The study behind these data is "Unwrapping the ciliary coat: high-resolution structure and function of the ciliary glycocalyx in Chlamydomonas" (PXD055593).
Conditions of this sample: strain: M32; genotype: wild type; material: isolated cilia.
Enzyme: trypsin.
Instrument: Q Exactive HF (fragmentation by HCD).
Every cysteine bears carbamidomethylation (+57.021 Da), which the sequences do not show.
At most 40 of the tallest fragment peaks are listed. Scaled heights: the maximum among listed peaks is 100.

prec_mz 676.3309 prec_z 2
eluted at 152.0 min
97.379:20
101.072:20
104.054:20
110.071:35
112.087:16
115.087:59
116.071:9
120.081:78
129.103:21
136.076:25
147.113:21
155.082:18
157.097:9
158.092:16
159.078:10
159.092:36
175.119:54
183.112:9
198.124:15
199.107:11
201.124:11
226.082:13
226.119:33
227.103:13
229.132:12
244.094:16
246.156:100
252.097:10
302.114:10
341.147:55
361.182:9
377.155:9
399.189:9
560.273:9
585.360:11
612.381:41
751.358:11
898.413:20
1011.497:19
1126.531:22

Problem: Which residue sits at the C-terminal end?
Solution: Arginine [R].

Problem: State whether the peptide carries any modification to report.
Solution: No, none.

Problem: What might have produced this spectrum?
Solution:
#1 PQDIFGFWDAR (0.99)

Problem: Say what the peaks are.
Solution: 246.156 [y2], 120.081 [imm F], 341.147 [b3], 175.119 [y1], 159.092 [imm W], 226.119 [b2], 1126.531 [y9], 898.413 [y7], 101.072 [imm Q], 1011.497 [y8], 112.087 [imm R-NH3], 158.092 [y1-NH3], 244.094 [internal-QD], 198.124 [a2], 229.132 [y2-NH3], 751.358 [y6], 302.114 [internal-WD], 361.182 [y3]

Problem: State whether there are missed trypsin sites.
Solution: No, none.

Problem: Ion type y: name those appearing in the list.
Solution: y1, y2, y3, y6, y7, y8 and y9.

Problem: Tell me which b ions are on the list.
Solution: b2 and b3.

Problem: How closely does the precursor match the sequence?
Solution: A theoretical m/z of 676.3251 puts the error at +8.5 ppm.